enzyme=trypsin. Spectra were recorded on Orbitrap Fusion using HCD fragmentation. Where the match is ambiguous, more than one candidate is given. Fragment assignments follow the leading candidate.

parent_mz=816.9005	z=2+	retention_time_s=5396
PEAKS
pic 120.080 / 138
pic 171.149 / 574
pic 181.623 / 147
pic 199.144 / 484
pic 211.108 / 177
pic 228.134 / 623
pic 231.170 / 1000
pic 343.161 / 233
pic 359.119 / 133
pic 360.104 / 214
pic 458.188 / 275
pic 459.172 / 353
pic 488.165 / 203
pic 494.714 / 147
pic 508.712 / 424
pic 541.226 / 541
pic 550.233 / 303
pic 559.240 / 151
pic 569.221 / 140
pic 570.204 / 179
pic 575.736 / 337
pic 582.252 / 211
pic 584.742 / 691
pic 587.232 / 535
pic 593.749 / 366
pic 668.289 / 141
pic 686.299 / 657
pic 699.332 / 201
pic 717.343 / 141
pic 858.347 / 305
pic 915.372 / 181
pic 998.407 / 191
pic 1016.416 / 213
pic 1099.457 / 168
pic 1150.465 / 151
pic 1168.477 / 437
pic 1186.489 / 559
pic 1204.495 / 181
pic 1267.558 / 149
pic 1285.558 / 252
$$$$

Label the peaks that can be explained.
171.149 -> internal-VV-CO, 199.144 -> internal-VV, 211.108 -> b2-NH3, 228.134 -> b2, 231.170 -> y2, 343.161 -> b3, 359.119 -> internal-QDD, 360.104 -> internal-DDE, 458.188 -> b4, 459.172 -> internal-DDEV, 488.165 -> internal-QDDE, 559.240 -> a5, 569.221 -> b5-H2O, 570.204 -> b5-NH3, 587.232 -> b5, 668.289 -> b6-H2O, 686.299 -> b6, 858.347 -> b8, 915.372 -> b9, 998.407 -> b10-H2O, 1016.416 -> b10, 1099.457 -> b11-H2O, 1186.489 -> b12-H2O, 1204.495 -> b12, 1285.558 -> b13-H2O

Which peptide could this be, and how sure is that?
VQDDEVGDGTTSVVVL, very high

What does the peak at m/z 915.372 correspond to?
m/z 915.372: b9, the first 9 residues (VQDDEVGDG), charge 1+.

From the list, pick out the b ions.
b2, b3, b4, b5, b6, b8, b9, b10 and b12.